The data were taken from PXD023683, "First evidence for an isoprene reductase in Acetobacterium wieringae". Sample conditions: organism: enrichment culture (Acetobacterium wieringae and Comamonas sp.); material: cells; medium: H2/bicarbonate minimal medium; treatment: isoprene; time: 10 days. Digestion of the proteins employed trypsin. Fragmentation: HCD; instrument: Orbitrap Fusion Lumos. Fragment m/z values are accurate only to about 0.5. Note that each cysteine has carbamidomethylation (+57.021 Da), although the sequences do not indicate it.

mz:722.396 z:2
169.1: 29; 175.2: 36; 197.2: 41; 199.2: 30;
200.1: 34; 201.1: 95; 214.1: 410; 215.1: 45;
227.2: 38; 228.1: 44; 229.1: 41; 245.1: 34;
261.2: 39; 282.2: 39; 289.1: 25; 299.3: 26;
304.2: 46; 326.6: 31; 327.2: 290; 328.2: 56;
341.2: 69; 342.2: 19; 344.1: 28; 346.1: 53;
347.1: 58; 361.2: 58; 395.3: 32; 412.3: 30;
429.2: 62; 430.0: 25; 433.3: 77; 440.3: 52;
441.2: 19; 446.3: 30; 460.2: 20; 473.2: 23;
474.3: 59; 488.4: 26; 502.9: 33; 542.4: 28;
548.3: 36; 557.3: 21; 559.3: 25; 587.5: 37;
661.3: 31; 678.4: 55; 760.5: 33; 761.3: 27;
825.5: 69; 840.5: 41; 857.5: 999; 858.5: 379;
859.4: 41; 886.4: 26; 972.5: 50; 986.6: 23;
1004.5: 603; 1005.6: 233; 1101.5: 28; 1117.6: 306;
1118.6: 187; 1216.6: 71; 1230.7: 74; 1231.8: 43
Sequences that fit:
* VNILFPVLDEER, probability 99%
Modified residues: none
Chemical formula: C66H106N16O20
Matched intensity: 72%
Bonds covered: 10 of 11
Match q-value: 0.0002
Measured neutral mass: 1442.777 Da
Order not shown by the fragments: V1-N2
Ion assignments:
169.1: 29 [unassigned]; 175.2: 36 [y1]; 197.2: 41 [b2-NH3]; 199.2: 30 [unassigned];
200.1: 34 [unassigned]; 201.1: 95 [unassigned]; 214.1: 410 [b2]; 215.1: 45 [unassigned];
227.2: 38 [unassigned]; 228.1: 44 [unassigned]; 229.1: 41 [unassigned]; 245.1: 34 [unassigned];
261.2: 39 [unassigned]; 282.2: 39 [unassigned]; 289.1: 25 [unassigned]; 299.3: 26 [a3];
304.2: 46 [y2]; 326.6: 31 [unassigned]; 327.2: 290 [b3]; 328.2: 56 [unassigned];
341.2: 69 [unassigned]; 342.2: 19 [unassigned]; 344.1: 28 [unassigned]; 346.1: 53 [unassigned];
347.1: 58 [unassigned]; 361.2: 58 [unassigned]; 395.3: 32 [unassigned]; 412.3: 30 [a4];
429.2: 62 [unassigned]; 430.0: 25 [unassigned]; 433.3: 77 [y3]; 440.3: 52 [b4];
441.2: 19 [b4 isotope]; 446.3: 30 [unassigned]; 460.2: 20 [unassigned]; 473.2: 23 [unassigned];
474.3: 59 [unassigned]; 488.4: 26 [unassigned]; 502.9: 33 [y8^2+]; 542.4: 28 [unassigned];
548.3: 36 [y4]; 557.3: 21 [unassigned]; 559.3: 25 [unassigned]; 587.5: 37 [b5];
661.3: 31 [y5]; 678.4: 55 [unassigned]; 760.5: 33 [y6]; 761.3: 27 [unassigned];
825.5: 69 [unassigned]; 840.5: 41 [y7-NH3]; 857.5: 999 [y7]; 858.5: 379 [y7 isotope];
859.4: 41 [unassigned]; 886.4: 26 [unassigned]; 972.5: 50 [unassigned]; 986.6: 23 [y8-H2O];
1004.5: 603 [y8]; 1005.6: 233 [y8 isotope]; 1101.5: 28 [unassigned]; 1117.6: 306 [y9];
1118.6: 187 [y9 isotope]; 1216.6: 71 [unassigned]; 1230.7: 74 [y10]; 1231.8: 43 [y10 isotope]